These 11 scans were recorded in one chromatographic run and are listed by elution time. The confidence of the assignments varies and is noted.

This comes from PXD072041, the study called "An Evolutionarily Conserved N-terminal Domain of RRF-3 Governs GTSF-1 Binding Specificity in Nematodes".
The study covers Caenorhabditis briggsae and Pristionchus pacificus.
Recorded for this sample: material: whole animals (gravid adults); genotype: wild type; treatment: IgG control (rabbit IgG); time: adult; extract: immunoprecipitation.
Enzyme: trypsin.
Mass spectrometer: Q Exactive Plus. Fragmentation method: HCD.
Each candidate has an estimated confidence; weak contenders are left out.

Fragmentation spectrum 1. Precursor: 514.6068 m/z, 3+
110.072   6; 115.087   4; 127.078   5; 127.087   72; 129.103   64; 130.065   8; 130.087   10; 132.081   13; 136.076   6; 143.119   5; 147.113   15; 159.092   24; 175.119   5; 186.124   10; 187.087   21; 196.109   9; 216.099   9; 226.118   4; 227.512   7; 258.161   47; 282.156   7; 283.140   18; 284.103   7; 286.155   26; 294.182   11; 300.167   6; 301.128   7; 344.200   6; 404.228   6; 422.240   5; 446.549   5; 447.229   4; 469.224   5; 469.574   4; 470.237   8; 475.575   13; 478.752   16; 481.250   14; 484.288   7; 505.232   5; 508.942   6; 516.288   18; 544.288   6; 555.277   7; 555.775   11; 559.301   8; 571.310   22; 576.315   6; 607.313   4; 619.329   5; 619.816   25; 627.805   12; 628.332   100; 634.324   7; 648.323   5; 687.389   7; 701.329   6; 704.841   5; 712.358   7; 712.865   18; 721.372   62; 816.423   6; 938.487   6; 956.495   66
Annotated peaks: 147.113 y(1), 294.182 y(2), 422.240 y(3), 559.301 y(4), 687.389 y(5), 344.200 y(5)²⁺, 956.495 y(8), 478.752 y(8)²⁺, 571.310 y(10)²⁺, 628.332 y(11)²⁺, 721.372 y(12)²⁺, 481.250 y(12)³⁺, 286.155 b(2), 129.103 y(1)-H2O, 130.087 y(1)-NH3, 404.228 y(3)-H2O, 938.487 y(8)-H2O, 470.237 y(8)-NH3²⁺, 619.329 y(11)-H2O²⁺, 619.816 y(11)-NH3²⁺, 712.865 y(12)-NH3²⁺, 258.161 a(2), 186.124 int GK, 300.167 int NGK, 301.128 int WN, 110.072 immonium H, 159.092 immonium W
Candidate: VWNGKPGDKHQFK picked at isotope +1
Estimated probability: 99%
Could also be: none
Share of listed intensity explained: 63%; From protein: Basement membrane-specific heparan sulfate proteoglycan core protein (WBGene00099475, A0A8R1YA67); Protein's organism: Pristionchus pacificus

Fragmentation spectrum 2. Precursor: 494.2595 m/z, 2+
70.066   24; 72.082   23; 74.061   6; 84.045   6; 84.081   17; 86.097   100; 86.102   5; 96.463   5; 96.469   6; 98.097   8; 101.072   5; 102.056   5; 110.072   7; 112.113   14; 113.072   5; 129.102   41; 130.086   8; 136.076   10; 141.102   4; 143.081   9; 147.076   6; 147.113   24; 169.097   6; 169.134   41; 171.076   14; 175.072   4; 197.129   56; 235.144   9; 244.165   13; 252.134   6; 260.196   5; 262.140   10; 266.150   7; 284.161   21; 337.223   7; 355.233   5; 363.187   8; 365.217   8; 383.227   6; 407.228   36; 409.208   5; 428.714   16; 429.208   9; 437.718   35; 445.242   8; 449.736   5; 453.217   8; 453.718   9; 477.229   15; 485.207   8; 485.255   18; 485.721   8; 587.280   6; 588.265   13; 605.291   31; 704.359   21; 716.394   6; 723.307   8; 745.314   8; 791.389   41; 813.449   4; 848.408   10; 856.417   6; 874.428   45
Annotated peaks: nothing assigned
Candidate: no confident match

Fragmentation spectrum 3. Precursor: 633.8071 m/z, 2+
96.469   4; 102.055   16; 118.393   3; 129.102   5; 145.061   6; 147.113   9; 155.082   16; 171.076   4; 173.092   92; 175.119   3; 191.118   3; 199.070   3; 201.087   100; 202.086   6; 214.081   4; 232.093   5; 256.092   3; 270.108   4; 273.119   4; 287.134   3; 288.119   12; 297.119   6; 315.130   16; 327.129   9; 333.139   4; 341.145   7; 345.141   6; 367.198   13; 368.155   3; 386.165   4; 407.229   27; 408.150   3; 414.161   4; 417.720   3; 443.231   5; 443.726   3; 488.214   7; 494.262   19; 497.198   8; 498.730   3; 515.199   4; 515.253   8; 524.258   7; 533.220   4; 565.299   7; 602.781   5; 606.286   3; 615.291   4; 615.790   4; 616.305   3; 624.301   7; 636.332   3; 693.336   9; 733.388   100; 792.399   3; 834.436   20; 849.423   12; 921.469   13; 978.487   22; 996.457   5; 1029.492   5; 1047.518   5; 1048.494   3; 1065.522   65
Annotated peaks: 147.113 y(1), 407.229 y(3), 494.262 y(4), 565.299 y(5), 636.332 y(6), 733.388 y(7), 367.198 y(7)²⁺, 834.436 y(8), 417.720 y(8)²⁺, 921.469 y(9), 978.487 y(10), 1065.522 y(11), 201.087 b(2), 288.119 b(3), 345.141 b(4), 533.220 b(6), 129.102 y(1)-H2O, 1047.518 y(11)-H2O, 1048.494 y(11)-NH3, 524.258 y(11)-H2O²⁺, 270.108 b(3)-H2O, 327.129 b(4)-H2O, 414.161 b(5)-H2O, 173.092 a(2), 624.301 precursor-H2O²⁺, 145.061 int SG, 214.081 int SGS-H2O, 232.093 int SGS, 333.139 int SGST, 102.055 immonium E
Candidate: AESGSTPAASPYK picked at isotope +1
Estimated probability: 99%
Could also be: none
Share of listed intensity explained: 76%; From protein: Ucr-2.2 (WBGene00098223, A0A2A6C7M5); Protein's organism: Pristionchus pacificus

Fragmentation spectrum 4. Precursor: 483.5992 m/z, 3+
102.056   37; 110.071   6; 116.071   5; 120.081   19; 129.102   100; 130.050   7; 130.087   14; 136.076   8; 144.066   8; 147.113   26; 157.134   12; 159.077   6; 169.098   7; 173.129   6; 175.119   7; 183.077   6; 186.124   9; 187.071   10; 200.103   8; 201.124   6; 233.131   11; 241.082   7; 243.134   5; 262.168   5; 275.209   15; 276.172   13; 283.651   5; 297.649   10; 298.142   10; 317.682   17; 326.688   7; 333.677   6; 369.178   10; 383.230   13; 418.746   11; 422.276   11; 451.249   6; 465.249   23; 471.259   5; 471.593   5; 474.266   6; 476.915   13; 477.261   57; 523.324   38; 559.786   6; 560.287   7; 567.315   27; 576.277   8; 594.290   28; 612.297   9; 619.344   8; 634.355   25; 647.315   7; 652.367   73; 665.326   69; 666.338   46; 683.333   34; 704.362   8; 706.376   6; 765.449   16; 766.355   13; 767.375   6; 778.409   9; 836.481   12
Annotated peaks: 147.113 y(1), 275.209 y(2), 422.276 y(3), 523.324 y(4), 262.168 y(4)²⁺, 652.367 y(5), 326.688 y(5)²⁺, 765.449 y(6), 383.230 y(6)²⁺, 836.481 y(7), 418.746 y(7)²⁺, 567.315 y(10)²⁺, 187.071 b(2), 612.297 b(6), 683.333 b(7), 129.102 y(1)-H2O, 130.087 y(1)-NH3, 634.355 y(5)-H2O, 317.682 y(5)-H2O²⁺, 474.266 y(8)-H2O²⁺, 298.142 b(3)-NH3, 465.249 b(5)-H2O, 594.290 b(6)-H2O, 297.649 b(6)-H2O²⁺, 665.326 b(7)-H2O, 778.409 b(8)-H2O, 102.056 a(1), 159.077 a(2), 477.261 precursor-H2O³⁺, 169.098 int PA, 186.124 int GK, 243.134 int IE, 276.172 int FK, 369.178 int PAEA, 120.081 immonium F
Candidate: EGKPAEAIETFKK picked at isotope +1
Estimated probability: 99%
Could also be: none
Share of listed intensity explained: 76%

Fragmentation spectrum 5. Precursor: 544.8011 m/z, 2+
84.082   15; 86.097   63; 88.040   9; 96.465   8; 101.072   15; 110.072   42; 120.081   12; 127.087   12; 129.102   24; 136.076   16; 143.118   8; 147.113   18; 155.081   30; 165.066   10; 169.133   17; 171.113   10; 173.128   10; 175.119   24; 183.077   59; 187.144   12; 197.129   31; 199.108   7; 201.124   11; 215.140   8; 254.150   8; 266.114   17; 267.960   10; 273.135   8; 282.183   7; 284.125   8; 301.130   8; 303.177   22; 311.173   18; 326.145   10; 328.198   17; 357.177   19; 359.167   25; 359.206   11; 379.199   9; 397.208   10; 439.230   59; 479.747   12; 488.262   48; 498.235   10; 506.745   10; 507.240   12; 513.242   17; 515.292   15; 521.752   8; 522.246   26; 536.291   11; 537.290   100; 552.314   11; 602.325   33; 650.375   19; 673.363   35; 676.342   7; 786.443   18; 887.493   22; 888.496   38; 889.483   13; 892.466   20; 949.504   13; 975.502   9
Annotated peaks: 175.119 y(1), 303.177 y(3), 537.290 y(5), 650.375 y(6), 949.504 y(10), 197.129 b(2), 254.150 b(3), 311.173 b(4), 439.230 b(5), 552.314 b(6), 169.133 a(2), 536.291 precursor-NH3²⁺, 86.097 immonium L/I, 101.072 immonium Q, 110.072 immonium H
Candidate: [+26.0157]-IGGGQLPHGAR
Estimated probability: 55%
Could also be: none of these (45%)

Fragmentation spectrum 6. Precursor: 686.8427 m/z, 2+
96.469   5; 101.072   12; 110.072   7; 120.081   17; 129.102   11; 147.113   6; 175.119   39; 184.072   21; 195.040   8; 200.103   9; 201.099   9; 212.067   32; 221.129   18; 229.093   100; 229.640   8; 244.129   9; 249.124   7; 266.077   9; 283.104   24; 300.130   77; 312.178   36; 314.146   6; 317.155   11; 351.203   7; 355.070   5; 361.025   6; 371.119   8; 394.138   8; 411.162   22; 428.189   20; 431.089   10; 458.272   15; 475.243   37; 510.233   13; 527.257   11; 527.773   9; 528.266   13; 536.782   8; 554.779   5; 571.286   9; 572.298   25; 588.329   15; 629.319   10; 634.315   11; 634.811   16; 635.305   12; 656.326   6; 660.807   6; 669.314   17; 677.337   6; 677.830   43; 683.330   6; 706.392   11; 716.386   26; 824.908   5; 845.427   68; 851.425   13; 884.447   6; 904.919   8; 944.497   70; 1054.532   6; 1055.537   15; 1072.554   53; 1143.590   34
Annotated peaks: 175.119 y(1), 312.178 y(2), 475.243 y(3), 588.329 y(4), 716.386 y(5), 845.427 y(6), 944.497 y(7), 1072.554 y(8), 536.782 y(8)²⁺, 1143.590 y(9), 572.298 y(9)²⁺, 629.319 y(10)²⁺, 229.093 b(2), 300.130 b(3), 428.189 b(4), 527.257 b(5), 1055.537 y(8)-NH3, 527.773 y(8)-H2O²⁺, 528.266 y(8)-NH3²⁺, 212.067 b(2)-NH3, 283.104 b(3)-NH3, 411.162 b(4)-NH3, 510.233 b(5)-NH3, 201.099 a(2), 677.337 precursor-H2O²⁺, 677.830 precursor-NH3²⁺, 200.103 int AQ, 314.146 int NAQ, 101.072 immonium Q, 110.072 immonium H
Candidate: NNAQVEQLYHR picked at isotope +1
Estimated probability: 99%
Could also be: none
Share of listed intensity explained: 72%; From protein: Eukaryotic translation initiation factor 3 subunit A (WBGene00278182, A0A8R1UWG4); Protein's organism: Pristionchus pacificus

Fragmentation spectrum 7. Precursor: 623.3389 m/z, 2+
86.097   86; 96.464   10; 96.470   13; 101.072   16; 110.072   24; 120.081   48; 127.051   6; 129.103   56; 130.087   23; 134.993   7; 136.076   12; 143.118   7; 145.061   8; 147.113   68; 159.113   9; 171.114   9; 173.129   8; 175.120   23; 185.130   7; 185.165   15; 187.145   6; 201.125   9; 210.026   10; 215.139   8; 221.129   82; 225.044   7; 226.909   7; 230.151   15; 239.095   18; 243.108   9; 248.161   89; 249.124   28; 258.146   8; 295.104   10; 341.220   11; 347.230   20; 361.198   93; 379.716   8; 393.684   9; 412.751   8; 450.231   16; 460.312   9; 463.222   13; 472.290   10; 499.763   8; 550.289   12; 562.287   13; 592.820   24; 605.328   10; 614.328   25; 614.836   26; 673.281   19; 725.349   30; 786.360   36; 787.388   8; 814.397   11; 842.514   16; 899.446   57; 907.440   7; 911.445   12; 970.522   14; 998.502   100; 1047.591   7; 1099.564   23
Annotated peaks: 147.113 y(1), 248.161 y(2), 347.230 y(3), 460.312 y(4), 673.281 b(5), 786.360 b(6), 393.684 b(6)²⁺, 899.446 b(7), 450.231 b(7)²⁺, 998.502 b(8), 499.763 b(8)²⁺, 1099.564 b(9), 550.289 b(9)²⁺, 129.103 y(1)-H2O, 130.087 y(1)-NH3, 230.151 y(2)-H2O, 970.522 a(8), 614.328 precursor-H2O²⁺, 614.836 precursor-NH3²⁺, 173.129 int VT-CO, 201.125 int VT, 86.097 immonium L/I
Candidate: [+42.0106]-REESELLVTK
Estimated probability: 30%
Could also be: [+42.0106]-REESEIIVTK (30%); none of these (40%)

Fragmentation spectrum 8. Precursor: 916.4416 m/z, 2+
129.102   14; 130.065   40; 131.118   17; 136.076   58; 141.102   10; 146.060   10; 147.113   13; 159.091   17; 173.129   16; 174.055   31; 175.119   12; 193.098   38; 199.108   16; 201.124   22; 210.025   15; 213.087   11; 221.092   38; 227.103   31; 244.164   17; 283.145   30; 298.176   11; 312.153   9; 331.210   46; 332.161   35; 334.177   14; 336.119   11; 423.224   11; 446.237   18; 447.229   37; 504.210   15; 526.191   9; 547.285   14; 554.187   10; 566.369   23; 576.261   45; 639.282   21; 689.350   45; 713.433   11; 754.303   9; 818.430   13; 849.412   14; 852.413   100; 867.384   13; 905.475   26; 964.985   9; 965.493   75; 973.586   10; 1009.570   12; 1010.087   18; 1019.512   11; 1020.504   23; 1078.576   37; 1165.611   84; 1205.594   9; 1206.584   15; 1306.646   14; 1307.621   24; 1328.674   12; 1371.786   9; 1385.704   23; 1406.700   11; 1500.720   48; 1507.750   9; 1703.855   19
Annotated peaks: 147.113 y(1), 576.261 y(5), 689.350 y(6), 852.413 y(7), 965.493 y(8), 1078.576 y(9), 1165.611 y(10), 1328.674 y(11), 1385.704 y(12), 1500.720 y(13), 332.161 b(2), 504.210 b(4), 754.303 b(6), 867.384 b(7), 129.102 y(1)-H2O, 173.129 int SL-CO, 193.098 int GY-CO, 201.124 int SL, 221.092 int GY, 336.119 int DGY, 554.187 int W[+31.9898]DGY, 136.076 immonium Y, 159.091 immonium W
Candidate: LW[+31.9898]DGYSLLYIEGNEK
Estimated probability: 90%
Could also be: none
Mass error: +0.6 ppm; Share of listed intensity explained: 52%

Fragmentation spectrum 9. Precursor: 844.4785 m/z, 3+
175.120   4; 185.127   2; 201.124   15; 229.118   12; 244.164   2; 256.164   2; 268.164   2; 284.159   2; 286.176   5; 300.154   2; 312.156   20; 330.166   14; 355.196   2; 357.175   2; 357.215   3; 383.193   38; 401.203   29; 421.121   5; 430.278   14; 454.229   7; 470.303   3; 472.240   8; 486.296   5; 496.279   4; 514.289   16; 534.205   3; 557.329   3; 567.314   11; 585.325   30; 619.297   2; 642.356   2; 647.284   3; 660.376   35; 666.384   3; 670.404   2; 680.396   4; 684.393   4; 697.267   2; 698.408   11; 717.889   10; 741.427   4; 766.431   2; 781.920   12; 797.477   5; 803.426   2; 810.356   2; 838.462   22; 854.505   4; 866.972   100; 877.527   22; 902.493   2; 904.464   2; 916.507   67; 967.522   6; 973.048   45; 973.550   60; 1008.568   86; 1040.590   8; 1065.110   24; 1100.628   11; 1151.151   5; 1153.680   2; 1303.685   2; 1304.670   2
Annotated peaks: 175.120 y(1), 430.278 y(4), 642.356 y(6), 741.427 y(7), 967.522 y(9), 660.376 y(12)²⁺, 717.889 y(13)²⁺, 781.920 y(14)²⁺, 838.462 y(15)²⁺, 866.972 y(16)²⁺, 916.507 y(17)²⁺, 973.048 y(18)²⁺, 1008.568 y(19)²⁺, 1065.110 y(20)²⁺, 1100.628 y(21)²⁺, 1151.151 y(22)²⁺, 229.118 b(2), 330.166 b(3), 401.203 b(4), 514.289 b(5), 585.325 b(6), 698.408 b(7), 797.477 b(8), 854.505 b(9), 312.156 b(3)-H2O, 383.193 b(4)-H2O, 496.279 b(5)-H2O, 567.314 b(6)-H2O, 680.396 b(7)-H2O, 201.124 a(2), 486.296 a(5), 557.329 a(6), 185.127 int AI, 256.164 int AIA, 268.164 int LTA-H2O, 286.176 int LTA, 300.154 int DAI, 357.175 int IQD, 357.215 int TAIA, 454.229 int IQDP, 973.550 y(18)²⁺ M+1
Candidate: DLTAIAIVGIQDPVRPEVPDAIAR picked at isotope +2
Estimated probability: 99%
Could also be: none
Share of listed intensity explained: 90%; From protein: Calcium-transporting ATPase (WBGene00203721, A0A2A6CBV6); Protein's organism: Pristionchus pacificus

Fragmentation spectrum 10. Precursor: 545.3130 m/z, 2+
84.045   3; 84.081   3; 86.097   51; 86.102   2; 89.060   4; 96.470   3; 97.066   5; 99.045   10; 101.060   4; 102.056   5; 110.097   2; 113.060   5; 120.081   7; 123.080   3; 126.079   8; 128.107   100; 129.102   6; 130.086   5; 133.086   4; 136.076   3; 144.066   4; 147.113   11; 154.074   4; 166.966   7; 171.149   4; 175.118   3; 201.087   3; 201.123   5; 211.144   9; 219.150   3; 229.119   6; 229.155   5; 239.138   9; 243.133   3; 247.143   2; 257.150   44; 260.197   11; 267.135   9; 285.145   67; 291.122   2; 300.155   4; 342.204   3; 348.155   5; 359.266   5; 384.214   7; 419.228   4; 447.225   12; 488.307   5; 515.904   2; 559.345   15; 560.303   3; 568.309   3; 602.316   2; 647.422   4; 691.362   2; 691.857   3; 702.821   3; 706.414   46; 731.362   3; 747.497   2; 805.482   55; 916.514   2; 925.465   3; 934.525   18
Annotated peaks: 147.113 y(1), 260.197 y(2), 359.266 y(3), 488.307 y(4), 559.345 y(5), 706.414 y(6), 805.482 y(7), 934.525 y(8), 285.145 b(2), 384.214 b(3), 602.316 b(5), 731.362 b(6), 129.102 y(1)-H2O, 130.086 y(1)-NH3, 916.514 y(8)-H2O, 267.135 b(2)-H2O, 128.107 a(1), 257.150 a(2), 201.087 int AE, 201.123 int EV-CO, 219.150 int VF-CO, 229.119 int EV, 247.143 int VF, 300.155 int AEV, 342.204 int EVI, 348.155 int FAE, 447.225 int EVFA, 84.045 immonium E-H2O, 84.081 immonium K-NH3, 86.097 immonium L/I, 102.056 immonium E, 120.081 immonium F
Candidate: [+42.0106]-LEVFAEVIK
Estimated probability: 75%
Could also be: none of these (25%)

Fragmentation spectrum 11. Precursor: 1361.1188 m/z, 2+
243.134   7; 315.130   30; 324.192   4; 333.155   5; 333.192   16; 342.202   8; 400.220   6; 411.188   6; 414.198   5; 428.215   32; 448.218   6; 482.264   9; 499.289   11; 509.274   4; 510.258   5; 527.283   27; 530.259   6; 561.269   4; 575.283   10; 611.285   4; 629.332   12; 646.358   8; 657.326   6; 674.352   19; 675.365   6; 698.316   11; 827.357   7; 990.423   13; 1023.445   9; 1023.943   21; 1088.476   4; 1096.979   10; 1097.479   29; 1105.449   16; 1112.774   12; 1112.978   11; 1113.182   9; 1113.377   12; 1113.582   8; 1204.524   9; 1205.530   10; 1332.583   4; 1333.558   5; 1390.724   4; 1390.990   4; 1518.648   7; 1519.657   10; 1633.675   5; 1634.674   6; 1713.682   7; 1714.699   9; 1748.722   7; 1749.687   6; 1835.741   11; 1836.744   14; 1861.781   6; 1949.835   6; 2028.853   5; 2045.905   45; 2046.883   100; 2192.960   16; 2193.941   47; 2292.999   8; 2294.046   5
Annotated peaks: 333.192 y(2), 448.218 y(3), 611.285 y(4), 698.316 y(5), 827.357 y(6), 990.423 y(7), 1105.449 y(8), 1204.524 y(9), 1332.583 y(10), 1518.648 y(11), 1633.675 y(12), 1748.722 y(13), 1835.741 y(14), 1023.445 y(16)²⁺, 2192.960 y(17), 1096.979 y(17)²⁺, 315.130 b(3), 428.215 b(4), 527.283 b(5), 674.352 b(6), 2028.853 y(16)-NH3, 1088.476 y(17)-NH3²⁺, 411.188 b(4)-NH3, 509.274 b(5)-H2O, 510.258 b(5)-NH3, 657.326 b(6)-NH3, 400.220 a(4), 499.289 a(5), 646.358 a(6), 243.134 int EL, 324.192 int ELV-H2O, 342.202 int ELV, 1023.943 y(16)²⁺ M+1, 1097.479 y(17)²⁺ M+1, 1205.530 y(9) M+1, 1519.657 y(11) M+1, 1634.674 y(12) M+1, 1836.744 y(14) M+1
Candidate: GQELVFPLSDDWQVDYESYDWK picked at isotope +2
Estimated probability: 95%
Could also be: GQELVFPLSDDWQ[+0.9840]VDYESYDWK picked at isotope +1 (5%)
Share of listed intensity explained: 54%; From protein: eEF-1B gamma (WBGene00099931, A0A2A6CSP6); Protein's organism: Pristionchus pacificus